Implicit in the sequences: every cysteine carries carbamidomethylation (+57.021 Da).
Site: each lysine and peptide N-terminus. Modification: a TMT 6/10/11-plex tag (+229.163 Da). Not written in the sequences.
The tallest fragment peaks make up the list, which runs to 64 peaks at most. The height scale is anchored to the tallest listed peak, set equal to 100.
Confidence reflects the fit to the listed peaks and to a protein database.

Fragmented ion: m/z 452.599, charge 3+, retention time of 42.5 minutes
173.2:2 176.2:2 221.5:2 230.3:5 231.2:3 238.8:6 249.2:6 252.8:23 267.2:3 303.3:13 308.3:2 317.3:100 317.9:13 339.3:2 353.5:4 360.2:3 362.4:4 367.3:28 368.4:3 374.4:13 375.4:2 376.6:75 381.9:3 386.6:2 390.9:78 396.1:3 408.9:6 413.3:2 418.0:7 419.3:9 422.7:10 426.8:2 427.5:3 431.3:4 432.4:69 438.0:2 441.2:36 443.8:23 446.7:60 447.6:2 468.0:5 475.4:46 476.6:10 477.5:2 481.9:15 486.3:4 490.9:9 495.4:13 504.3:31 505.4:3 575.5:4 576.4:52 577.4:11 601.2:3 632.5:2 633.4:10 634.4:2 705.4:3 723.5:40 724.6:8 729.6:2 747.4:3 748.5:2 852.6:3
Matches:
#1 HHEFTVK: 99%
PTMs: only the fixed ones; Calculated mass: 1354.7763 Da; Explained intensity: 72%; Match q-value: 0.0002; From protein: 40S ribosomal protein S6 (PAPYR_10162, A0ABQ8UC79); Neutral mass: 1354.775 Da
Peak identities: [(252.8, "b2^2"), (317.3, "b3^2"), (339.3, "a1"), (362.4, "y4^2"), (367.3, "b1"), (368.4, "b1 13C"), (390.9, "b4^2"), (432.4, "b5-H2O^2"), (441.2, "b5^2"), (446.7, "p-H2O^3"), (475.4, "y2"), (476.6, "y2 13C"), (481.9, "b6-H2O^2"), (490.9, "b6^2"), (495.4, "y6^2"), (504.3, "b2"), (505.4, "b2 13C"), (576.4, "y3"), (577.4, "y3 13C"), (633.4, "b3"), (634.4, "b3 13C"), (705.4, "y4-H2O"), (723.5, "y4"), (724.6, "y4 13C"), (852.6, "y5")]

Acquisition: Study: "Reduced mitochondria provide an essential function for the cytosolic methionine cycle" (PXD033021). The sample was prepared from Paratrimastix pyriformis. The sample: material: cells; tmt channels: differential centrifugation subcellular fractions (LOPIT). Peptides were produced with trypsin as the protease. Precursors were fragmented using CID; instrument: Orbitrap Fusion. Fragment tolerance: 0.5 m/z.